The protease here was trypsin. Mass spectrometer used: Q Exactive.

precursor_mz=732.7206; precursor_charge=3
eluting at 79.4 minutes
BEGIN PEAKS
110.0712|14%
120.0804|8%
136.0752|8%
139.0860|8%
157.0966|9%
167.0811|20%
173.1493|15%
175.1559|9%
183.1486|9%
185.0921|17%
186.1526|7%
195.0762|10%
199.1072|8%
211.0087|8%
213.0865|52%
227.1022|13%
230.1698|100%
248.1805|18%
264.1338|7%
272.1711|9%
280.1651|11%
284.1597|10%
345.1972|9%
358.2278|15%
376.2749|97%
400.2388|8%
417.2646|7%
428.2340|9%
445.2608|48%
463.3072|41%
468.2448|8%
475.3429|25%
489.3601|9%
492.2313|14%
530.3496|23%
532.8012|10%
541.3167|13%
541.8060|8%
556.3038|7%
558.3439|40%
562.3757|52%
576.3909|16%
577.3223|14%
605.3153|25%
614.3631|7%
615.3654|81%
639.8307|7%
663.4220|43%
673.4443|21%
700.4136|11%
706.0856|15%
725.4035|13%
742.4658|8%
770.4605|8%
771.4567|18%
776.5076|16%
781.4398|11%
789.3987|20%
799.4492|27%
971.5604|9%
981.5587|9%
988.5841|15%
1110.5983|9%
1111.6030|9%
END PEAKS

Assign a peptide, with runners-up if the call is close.
(+229.16)-GASLGPSIS(+79.97)EPDLTSVK(+229.16)
Assignment confidence: 95%

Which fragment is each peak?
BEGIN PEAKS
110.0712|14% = ?
120.0804|8% = ?
136.0752|8% = ?
139.0860|8% = ?
157.0966|9% = int. PS-CO
167.0811|20% = int. PS-H2O
173.1493|15% = ?
175.1559|9% = ?
183.1486|9% = ?
185.0921|17% = int. PS
186.1526|7% = ?
195.0762|10% = ?
199.1072|8% = int. EP-CO
211.0087|8% = ?
213.0865|52% = int. PD
227.1022|13% = int. EP
230.1698|100% = tag ion
248.1805|18% = ?
264.1338|7% = ?
272.1711|9% = ?
280.1651|11% = ?
284.1597|10% = ?
345.1972|9% = ?
358.2278|15% = b2
376.2749|97% = y1
400.2388|8% = ?
417.2646|7% = a3
428.2340|9% = ?
445.2608|48% = b3
463.3072|41% = ?
468.2448|8% = ?
475.3429|25% = y2
489.3601|9% = ?
492.2313|14% = ?
530.3496|23% = a4
532.8012|10% = ?
541.3167|13% = ?
541.8060|8% = ?
556.3038|7% = ?
558.3439|40% = b4
562.3757|52% = y3
576.3909|16% = ?
577.3223|14% = ?
605.3153|25% = ?
614.3631|7% = ?
615.3654|81% = b5
639.8307|7% = ?
663.4220|43% = y4
673.4443|21% = ?
700.4136|11% = ?
706.0856|15% = ?
725.4035|13% = ?
742.4658|8% = ?
770.4605|8% = ?
771.4567|18% = a7
776.5076|16% = y5
781.4398|11% = b7-H2O
789.3987|20% = ?
799.4492|27% = b7
971.5604|9% = y7-NH3
981.5587|9% = b9-H3PO4
988.5841|15% = y7
1110.5983|9% = b10-H3PO4
1111.6030|9% = b10-H3PO4 13C
END PEAKS

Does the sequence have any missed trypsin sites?
No missed sites.